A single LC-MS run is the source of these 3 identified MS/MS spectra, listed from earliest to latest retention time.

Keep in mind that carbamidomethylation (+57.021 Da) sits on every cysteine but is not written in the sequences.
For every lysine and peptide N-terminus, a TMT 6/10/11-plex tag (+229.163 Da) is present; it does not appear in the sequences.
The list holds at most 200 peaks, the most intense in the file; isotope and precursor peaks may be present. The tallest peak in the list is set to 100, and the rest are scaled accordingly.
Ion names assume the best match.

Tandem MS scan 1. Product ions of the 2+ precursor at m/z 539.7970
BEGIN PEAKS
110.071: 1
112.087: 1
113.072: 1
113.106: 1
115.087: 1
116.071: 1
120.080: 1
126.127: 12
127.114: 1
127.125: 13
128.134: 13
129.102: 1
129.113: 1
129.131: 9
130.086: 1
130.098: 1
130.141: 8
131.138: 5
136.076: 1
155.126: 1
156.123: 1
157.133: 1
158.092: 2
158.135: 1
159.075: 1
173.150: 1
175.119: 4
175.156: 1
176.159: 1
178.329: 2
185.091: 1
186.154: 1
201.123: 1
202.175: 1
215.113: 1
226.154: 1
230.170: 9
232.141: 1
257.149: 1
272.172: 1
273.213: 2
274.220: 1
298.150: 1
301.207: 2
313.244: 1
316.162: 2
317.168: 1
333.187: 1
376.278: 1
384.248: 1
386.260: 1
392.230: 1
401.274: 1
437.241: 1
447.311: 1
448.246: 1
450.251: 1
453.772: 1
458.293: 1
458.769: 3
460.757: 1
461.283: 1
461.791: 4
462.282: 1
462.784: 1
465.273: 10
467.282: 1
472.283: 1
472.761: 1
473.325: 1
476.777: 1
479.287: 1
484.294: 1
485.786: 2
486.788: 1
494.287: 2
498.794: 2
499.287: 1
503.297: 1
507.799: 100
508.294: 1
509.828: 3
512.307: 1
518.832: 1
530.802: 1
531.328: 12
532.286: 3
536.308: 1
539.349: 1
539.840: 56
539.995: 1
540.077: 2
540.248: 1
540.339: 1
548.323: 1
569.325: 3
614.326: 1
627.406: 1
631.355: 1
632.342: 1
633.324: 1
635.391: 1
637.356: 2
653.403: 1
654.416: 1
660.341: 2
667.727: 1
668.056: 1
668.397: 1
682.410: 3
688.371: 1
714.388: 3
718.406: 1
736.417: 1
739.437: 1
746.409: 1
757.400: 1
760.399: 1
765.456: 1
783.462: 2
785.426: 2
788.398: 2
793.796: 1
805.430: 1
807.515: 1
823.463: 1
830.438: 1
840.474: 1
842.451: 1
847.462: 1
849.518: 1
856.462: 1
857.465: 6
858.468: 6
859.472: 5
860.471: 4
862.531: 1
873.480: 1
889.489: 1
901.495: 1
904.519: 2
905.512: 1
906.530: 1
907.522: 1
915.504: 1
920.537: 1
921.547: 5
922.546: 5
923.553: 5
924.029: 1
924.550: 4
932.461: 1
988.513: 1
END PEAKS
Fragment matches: y(1) (175.119), y(2) (232.141), y(3) (333.187), y(5) (503.297), y(6) (631.355), b(1) (301.207), b(2) (448.246), b(4) (633.324), b(5) (746.409), b(6) (847.462), y(1)-NH3 (158.092), y(2)-NH3 (215.113), y(3)-NH3 (316.162), y(6)-NH3 (614.326), y(7)-CH4SO (714.388), b(2)-CH4SO (384.248), b(3)-CH4SO (512.307), b(4)-CH4SO (569.325), b(5)-CH4SO (682.410), b(6)-CH4SO (783.462), b(6)-NH3 (830.438), b(7)-CH4SO (840.474), a(1) (273.213), precursor-CH4SO^2+ (507.799), precursor-H2O^2+ (530.802), R-NH3 immonium (112.087), R immonium (129.113), cleaved tag (230.170), reporter (126.127), reporter (127.125), reporter (128.134), reporter (129.131), reporter (130.141), reporter (131.138), y(3)-NH3 iso1 (317.168)
Top hit: AM[+15.9949]QGLTGR 90%
Chemical formula: C41[13C]4H80N13[15N]O14S
Protein match: Splicing factor U2AF 65 kDa subunit (U2AF2, P26368)
Protein's organism: Homo sapiens

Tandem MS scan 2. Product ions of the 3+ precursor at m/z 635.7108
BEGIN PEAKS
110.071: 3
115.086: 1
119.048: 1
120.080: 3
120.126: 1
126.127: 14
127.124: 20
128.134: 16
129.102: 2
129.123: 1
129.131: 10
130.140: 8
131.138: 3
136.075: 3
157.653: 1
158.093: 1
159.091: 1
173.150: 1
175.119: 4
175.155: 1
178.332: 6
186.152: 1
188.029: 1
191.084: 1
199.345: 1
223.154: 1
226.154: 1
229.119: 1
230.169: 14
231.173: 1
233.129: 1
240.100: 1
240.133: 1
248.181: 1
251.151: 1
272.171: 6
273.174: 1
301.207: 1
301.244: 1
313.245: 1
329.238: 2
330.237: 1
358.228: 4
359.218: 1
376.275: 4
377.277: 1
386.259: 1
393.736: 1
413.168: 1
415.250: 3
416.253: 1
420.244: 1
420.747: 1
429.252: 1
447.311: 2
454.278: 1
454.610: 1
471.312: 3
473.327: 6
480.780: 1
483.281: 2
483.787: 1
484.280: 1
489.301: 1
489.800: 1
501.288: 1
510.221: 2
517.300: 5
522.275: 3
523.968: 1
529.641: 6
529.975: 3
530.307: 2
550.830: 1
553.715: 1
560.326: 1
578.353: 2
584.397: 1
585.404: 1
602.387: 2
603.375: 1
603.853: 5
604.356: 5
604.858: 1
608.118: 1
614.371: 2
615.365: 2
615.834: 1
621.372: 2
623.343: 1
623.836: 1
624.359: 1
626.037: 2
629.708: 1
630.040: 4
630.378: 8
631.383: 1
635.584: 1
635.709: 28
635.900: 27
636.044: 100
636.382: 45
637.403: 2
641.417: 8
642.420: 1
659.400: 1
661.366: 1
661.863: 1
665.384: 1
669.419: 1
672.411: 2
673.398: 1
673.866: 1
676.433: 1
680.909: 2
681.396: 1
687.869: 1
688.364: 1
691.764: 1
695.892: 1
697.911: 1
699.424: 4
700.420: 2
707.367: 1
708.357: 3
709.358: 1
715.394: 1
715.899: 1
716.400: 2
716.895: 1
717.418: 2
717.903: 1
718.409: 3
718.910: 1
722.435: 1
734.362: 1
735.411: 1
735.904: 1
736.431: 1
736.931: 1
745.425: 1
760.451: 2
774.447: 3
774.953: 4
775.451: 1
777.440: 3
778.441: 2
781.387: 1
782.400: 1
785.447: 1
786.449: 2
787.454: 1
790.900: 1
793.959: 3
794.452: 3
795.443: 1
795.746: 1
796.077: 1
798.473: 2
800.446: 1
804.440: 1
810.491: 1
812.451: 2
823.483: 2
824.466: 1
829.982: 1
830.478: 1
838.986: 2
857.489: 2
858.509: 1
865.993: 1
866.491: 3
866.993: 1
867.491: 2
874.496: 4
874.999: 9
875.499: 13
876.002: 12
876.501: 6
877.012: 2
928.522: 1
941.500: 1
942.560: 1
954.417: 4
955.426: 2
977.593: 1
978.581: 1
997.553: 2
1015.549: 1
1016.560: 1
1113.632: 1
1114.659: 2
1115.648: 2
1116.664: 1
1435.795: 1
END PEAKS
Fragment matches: y(1) (175.119), y(4) (676.433), y(7) (977.593), y(7)^2+ (489.301), y(9)^2+ (560.326), y(10)^2+ (603.853), y(11)^2+ (661.366), y(12)^2+ (717.903), y(13)^2+ (774.447), b(1) (358.228), b(2) (471.312), b(3) (584.397), b(4) (699.424), b(5) (786.449), b(6) (857.489), b(7) (928.522), b(8) (1015.549), b(13)^2+ (865.993), y(1)-NH3 (158.093), y(3)-NH3 (602.387), y(3)-H2O^2+ (301.207), y(4)-NH3 (659.400), y(5)-NH3 (760.451), y(7)-NH3^2+ (480.780), b(2)-NH3 (454.278), b(8)-H2O (997.553), a(1) (330.237), precursor-H2O^3+ (629.708), precursor-NH3^3+ (630.040), precursor^3+ (635.709), cleaved tag (230.169), reporter (126.127), reporter (127.124), reporter (128.134), reporter (129.131), reporter (130.140), reporter (131.138), cleaved tag iso1 (231.173), y(7)^2+ iso1 (489.800), b(3) iso1 (585.404), y(10)^2+ iso1 (604.356), y(10)^2+ iso2 (604.858), precursor-NH3^3+ iso1 (630.378), y(11)^2+ iso1 (661.863), y(13)^2+ iso1 (774.953), y(13)^2+ iso2 (775.451), b(5) iso1 (787.454), b(13)^2+ iso1 (866.491), b(13)^2+ iso2 (866.993), b(13)^2+ iso3 (867.491), b(8) iso1 (1016.560)
Top hit: QILDSAASLTGSKR 99%
Chemical formula: C76[13C]8H147N21[15N]2O26
Protein match: Proliferation marker protein Ki-67 (MKI67, P46013)
Protein's organism: Homo sapiens

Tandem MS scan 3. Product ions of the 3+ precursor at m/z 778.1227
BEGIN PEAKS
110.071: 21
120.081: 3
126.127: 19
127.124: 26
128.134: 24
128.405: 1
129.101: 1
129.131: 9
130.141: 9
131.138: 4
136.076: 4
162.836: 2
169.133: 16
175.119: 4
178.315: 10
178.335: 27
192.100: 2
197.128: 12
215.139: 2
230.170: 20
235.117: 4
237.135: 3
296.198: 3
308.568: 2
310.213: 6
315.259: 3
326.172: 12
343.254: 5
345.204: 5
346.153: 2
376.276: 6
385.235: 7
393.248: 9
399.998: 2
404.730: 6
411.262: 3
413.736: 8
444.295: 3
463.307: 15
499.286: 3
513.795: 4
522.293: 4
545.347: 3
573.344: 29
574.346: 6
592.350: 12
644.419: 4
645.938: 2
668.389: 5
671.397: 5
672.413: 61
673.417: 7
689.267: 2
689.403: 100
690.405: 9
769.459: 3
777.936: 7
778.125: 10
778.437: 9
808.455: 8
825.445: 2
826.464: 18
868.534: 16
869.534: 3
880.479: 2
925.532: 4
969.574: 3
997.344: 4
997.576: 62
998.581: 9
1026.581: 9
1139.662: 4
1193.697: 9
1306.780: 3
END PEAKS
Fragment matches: y(1) (376.276), y(2) (463.307), y(3) (592.350), y(4) (689.403), y(4)^2+ (345.204), y(5) (826.464), y(5)^2+ (413.736), y(6) (925.532), y(7) (1026.581), y(7)^2+ (513.795), y(8) (1139.662), y(10)^2+ (668.389), b(1) (343.254), b(3) (573.344), b(4) (672.413), b(5) (769.459), b(6) (868.534), b(7) (997.576), b(9) (1193.697), b(10) (1306.780), y(4)-H2O (671.397), y(5)-H2O (808.455), y(5)-H2O^2+ (404.730), a(1) (315.259), a(3) (545.347), a(4) (644.419), precursor^3+ (778.125), internal-VP-CO (169.133), internal-VP (197.128), internal-LT (215.139), internal-HP (235.117), internal-VH (237.135), internal-VPV (296.198), internal-PVL (310.213), internal-EVP (326.172), internal-PVLT (411.262), internal-PVEPV (522.293), H immonium (110.071), cleaved tag (230.170), reporter (126.127), reporter (127.124), reporter (128.134), reporter (129.131), reporter (130.141), reporter (131.138), b(3) iso1 (574.346), b(4) iso1 (673.417), y(4) iso1 (690.405), b(6) iso1 (869.534), b(7) iso1 (998.581)
Top hit: LTEVPVEPVLTVHPESK 99%
Chemical formula: C101[13C]8H180N22[15N]2O31
Protein match: Pinin (PNN, Q9H307)
Protein's organism: Homo sapiens

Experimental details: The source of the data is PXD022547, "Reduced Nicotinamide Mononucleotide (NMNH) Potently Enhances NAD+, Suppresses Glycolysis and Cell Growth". Organism of origin: Homo sapiens. Digested with trypsin. Fragmentation: HCD; instrument: Orbitrap Fusion Lumos.